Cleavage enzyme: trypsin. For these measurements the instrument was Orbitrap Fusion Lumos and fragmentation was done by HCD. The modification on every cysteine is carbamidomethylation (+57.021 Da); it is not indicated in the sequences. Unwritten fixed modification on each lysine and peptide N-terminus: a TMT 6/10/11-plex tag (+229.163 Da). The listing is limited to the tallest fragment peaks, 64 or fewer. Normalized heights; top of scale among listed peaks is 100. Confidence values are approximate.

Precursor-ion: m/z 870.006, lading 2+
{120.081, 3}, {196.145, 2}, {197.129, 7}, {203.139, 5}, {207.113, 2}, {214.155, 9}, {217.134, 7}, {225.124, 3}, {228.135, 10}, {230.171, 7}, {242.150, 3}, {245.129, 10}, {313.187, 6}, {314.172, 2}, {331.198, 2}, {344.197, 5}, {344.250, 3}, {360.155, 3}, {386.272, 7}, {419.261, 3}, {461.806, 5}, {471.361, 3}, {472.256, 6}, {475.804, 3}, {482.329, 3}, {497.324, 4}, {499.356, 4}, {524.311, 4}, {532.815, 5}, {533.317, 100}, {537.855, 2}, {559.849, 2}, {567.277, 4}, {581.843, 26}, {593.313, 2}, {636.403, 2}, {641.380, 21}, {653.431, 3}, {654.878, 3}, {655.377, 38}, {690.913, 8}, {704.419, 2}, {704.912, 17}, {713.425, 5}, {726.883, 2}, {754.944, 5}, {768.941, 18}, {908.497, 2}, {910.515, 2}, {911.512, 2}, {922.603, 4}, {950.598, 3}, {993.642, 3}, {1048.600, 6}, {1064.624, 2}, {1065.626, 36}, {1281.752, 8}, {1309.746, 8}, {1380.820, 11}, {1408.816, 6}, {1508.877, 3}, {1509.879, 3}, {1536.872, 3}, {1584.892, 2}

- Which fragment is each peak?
  203.139  y2 +IA
331.198  y3 +Q
386.272  b1 +R
499.356  b2 +L
653.431  b4 +PG
950.598  b7 +PSL
475.804  b7²⁺
1065.626  b8 +D
533.317  b8²⁺
581.843  b9²⁺ +P
1309.746  b10 +F
655.377  b10²⁺
1408.816  b11 +V
704.912  b11²⁺
1536.872  b12 +Q
768.941  b12²⁺
313.187  y3-H2O
314.172  y3-NH3
482.329  b2-NH3
636.403  b4-NH3
1048.600  b8-NH3
524.311  b8-H2O²⁺
471.361  a2
922.603  a7
1281.752  a10
1380.820  a11
1508.877  a12
214.155  internal-QI-CO
217.134  internal-PF-CO
228.135  internal-VQ
242.150  internal-QI
245.129  internal-PF
344.197  internal-PFV
360.155  internal-DPF
472.256  internal-PFVQ
567.277  internal-PGPSLD
120.081  imm F
230.171  whole tag
1509.879  a12 M+1

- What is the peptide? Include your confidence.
  RLPGPSLDPFVQIA
Estimated confidence: high

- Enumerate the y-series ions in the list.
  y2 and y3.

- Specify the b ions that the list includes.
  b1, b2, b4, b7, b8, b9, b10, b11 and b12.

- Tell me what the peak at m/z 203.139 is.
  The peak at m/z 203.139 is the ion y2, which here means the last 2 residues (IA), charge 1+.